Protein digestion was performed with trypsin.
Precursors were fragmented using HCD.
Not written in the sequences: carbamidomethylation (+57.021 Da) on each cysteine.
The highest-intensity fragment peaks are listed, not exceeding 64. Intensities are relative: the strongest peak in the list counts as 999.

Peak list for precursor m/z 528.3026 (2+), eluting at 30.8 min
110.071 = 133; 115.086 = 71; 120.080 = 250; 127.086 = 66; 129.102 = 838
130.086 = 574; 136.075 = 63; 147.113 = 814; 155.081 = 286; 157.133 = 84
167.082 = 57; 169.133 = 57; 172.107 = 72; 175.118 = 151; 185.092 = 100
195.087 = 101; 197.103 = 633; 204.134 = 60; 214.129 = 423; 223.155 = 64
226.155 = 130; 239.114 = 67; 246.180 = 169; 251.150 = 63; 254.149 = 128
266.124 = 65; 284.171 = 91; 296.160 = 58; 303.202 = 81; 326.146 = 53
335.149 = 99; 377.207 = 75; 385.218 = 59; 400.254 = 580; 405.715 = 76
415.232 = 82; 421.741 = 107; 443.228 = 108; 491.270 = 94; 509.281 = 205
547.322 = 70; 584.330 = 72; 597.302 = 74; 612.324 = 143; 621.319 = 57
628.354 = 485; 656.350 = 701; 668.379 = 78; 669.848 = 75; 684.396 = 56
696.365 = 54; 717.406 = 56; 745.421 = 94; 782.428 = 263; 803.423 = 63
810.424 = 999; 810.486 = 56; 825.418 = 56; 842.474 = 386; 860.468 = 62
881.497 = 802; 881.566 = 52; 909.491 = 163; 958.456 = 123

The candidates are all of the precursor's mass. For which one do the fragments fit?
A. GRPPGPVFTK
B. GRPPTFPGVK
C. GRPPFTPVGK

Answer: B (GRPPTFPGVK).

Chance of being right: 99%
Peak annotations: 810.424 b8, 129.102 y1-18, 147.113 y1, 881.497 a9, 656.350 b6, 197.103 b2-17, 400.254 y4, 130.086 y1-17, 628.354 a6, 214.129 b2, 842.474 y8, 155.081 internal PG, 782.428 a8, 120.080 imm(F), 509.281 b5, 246.180 y2, 909.491 b9, 254.149 internal PGV, 443.228 internal PPTF, 421.741 y8(2+), 491.270 b5-18, 745.421 y7, 303.202 y3, 405.715 b8(2+), 377.207 b7(2+), 597.302 internal PPTFPG, 547.322 y5, 127.086 internal PG-28, 296.160 internal PPT